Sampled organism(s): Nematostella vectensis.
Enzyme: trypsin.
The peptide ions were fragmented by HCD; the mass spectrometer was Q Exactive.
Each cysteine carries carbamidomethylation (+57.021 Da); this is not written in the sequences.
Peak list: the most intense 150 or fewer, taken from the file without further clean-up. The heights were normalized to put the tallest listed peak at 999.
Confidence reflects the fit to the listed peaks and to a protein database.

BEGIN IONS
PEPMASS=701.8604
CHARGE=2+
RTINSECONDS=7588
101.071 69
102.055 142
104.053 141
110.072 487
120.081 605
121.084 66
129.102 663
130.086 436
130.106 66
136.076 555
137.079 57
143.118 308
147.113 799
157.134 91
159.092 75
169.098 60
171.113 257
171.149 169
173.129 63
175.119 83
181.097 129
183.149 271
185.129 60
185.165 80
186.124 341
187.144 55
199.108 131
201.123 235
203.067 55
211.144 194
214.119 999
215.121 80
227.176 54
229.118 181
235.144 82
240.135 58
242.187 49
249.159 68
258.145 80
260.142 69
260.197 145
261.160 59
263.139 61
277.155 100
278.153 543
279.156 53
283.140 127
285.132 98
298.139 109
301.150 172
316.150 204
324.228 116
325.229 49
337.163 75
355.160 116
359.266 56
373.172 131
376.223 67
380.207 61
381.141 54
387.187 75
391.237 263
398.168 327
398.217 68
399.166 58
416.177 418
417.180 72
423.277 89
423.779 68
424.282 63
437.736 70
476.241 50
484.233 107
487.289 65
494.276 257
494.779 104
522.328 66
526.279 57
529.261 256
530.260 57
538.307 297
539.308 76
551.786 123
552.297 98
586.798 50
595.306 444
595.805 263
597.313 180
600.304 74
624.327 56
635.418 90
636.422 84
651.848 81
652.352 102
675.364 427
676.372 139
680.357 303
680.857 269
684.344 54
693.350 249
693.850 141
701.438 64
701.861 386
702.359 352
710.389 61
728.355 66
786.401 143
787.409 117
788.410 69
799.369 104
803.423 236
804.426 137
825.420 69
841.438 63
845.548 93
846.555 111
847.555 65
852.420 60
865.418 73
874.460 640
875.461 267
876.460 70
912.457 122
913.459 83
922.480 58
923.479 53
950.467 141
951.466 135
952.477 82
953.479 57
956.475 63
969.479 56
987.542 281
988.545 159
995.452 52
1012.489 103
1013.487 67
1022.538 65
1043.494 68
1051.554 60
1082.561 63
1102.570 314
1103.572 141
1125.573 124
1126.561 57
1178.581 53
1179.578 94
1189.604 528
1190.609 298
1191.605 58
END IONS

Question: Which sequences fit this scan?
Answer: [Carbamyl]-GISDLAQHFLMK
Certainty: very likely
Other possibilities: none close

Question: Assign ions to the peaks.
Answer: 147.113 y1, 278.153 y2, 391.237 y3, 538.307 y4, 675.364 y5, 803.423 y6, 874.460 y7, 437.736 y7²⁺, 987.542 y8, 494.276 y8²⁺, 1102.570 y9, 551.786 y9²⁺, 1189.604 y10, 595.306 y10²⁺, 651.848 y11²⁺, 214.119 b2, 301.150 b3, 416.177 b4, 529.261 b5, 600.304 b6, 728.355 b7, 865.418 b8, 1012.489 b9, 1125.573 b10, 129.102 y1-H2O, 130.086 y1-NH3, 260.142 y2-H2O, 786.401 y6-NH3, 283.140 b3-H2O, 398.168 b4-H2O, 995.452 b9-NH3, 186.124 a2, 693.350 precursor-NH3²⁺, 701.861 precursor²⁺, 157.134 int(LA-CO), 173.129 int(IS-CO), 185.129 int(LA), 201.123 int(IS), 203.067 int(SD), 229.118 int(DL), 261.160 int(FL), 285.132 int(HF), 298.139 int(ISD-H2O), 316.150 int(ISD), 337.163 int(AQH), 387.187 int(SDLA), 398.217 int(HFL), 484.233 int(AQHF), 526.279 int(QHFL), 101.071 imm Q, 104.053 imm M, 110.072 imm H, 120.081 imm F, 121.084 imm F 13C, 130.106 y1-H2O 13C, 215.121 b2 13C, 279.156 y2 13C, 417.180 b4 13C, 494.779 y8²⁺ 13C, 530.260 b5 13C, 539.308 y4 13C, 595.805 y10²⁺ 13C, 652.352 y11²⁺ 13C, 676.372 y5 13C, 693.850 precursor-NH3²⁺ 13C, 702.359 precursor²⁺ 13C, 787.409 y6-NH3 13C, 788.410 y6-NH3 13C2, 804.426 y6 13C, 875.461 y7 13C, 876.460 y7 13C2, 988.545 y8 13C, 1013.487 b9 13C, 1103.572 y9 13C, 1190.609 y10 13C, 1191.605 y10 13C2